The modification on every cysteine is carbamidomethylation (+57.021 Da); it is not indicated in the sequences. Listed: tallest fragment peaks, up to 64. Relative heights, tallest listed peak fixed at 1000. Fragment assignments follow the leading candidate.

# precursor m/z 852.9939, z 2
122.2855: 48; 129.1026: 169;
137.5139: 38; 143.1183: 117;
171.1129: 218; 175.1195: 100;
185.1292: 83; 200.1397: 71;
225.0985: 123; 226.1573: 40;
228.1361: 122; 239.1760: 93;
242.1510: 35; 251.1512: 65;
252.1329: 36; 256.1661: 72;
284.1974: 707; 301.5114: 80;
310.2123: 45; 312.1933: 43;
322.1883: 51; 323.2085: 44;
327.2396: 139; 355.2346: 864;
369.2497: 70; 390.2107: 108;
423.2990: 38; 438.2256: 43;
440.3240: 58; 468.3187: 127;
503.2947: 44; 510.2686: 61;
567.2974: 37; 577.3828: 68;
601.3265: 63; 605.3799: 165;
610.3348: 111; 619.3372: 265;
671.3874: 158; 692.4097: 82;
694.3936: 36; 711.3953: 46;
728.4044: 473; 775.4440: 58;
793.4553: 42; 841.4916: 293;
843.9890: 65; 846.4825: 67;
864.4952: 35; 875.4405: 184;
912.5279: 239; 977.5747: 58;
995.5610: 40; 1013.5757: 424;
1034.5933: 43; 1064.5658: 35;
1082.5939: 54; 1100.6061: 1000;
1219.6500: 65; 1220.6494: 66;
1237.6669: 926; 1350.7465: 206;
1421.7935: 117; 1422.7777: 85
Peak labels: {"y1+ +R": 175.1195, "y4+ +GGT": 390.2107, "y5+ +L": 503.2947, "y7+ +PA": 671.3874, "y8+ +G": 728.4044, "y9+ +L": 841.4916, "y10+ +A": 912.5279, "y11+ +T": 1013.5757, "y12+ +S": 1100.6061, "y13+ +H": 1237.6669, "y13++": 619.3372, "y14+ +I": 1350.7465, "y15+ +A": 1421.7935, "y15++": 711.3953, "b2+ +AV": 171.1129, "b3+ +I": 284.1974, "b4+ +A": 355.2346, "b5+ +I": 468.3187, "b6+ +H": 605.3799, "b7+ +S": 692.4097, "b8+ +T": 793.4553, "b9+ +A": 864.4952, "b10+ +L": 977.5747, "b11+ +G": 1034.5933, "y11-H2O+": 995.5610, "y12-H2O+": 1082.5939, "y13-H2O+": 1219.6500, "y13-NH3+": 1220.6494, "y13-H2O++": 610.3348, "b8-H2O+": 775.4440, "b9-H2O+": 846.4825, "a2+": 143.1183, "a4+": 327.2396, "a5+": 440.3240, "a6+": 577.3828, "precursor-H2O++": 843.9890, "internal-IA": 185.1292, "internal-HS": 225.0985, "internal-LGG": 228.1361, "internal-ALG": 242.1510, "internal-IH": 251.1512, "internal-AIH": 322.1883}
Putative peptide: AVIAIHSTALGPALGGTR
Probability: 99%
Modified residues: none
Chemical formula: C75H129N23O22
Monoisotopic mass: 1703.9683 Da
Precursor mass error: +2.9 ppm
Intensity explained: 85%
Protein: Valine dehydrogenase (OGH68_17450, A0ABY6IAU2)
Location: 38-55
Taxon: Streptomyces peucetius
Neutral mass: 1703.973 Da
Residues the ladder does not order: A1-V2, P12-A13, G15-T17

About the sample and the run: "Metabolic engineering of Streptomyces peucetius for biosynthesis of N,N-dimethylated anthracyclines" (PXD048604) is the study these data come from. Taxon: Streptomyces peucetius subsp. caesius. The protein sample was treated with trypsin for digestion. Measured on Q Exactive HF (HCD).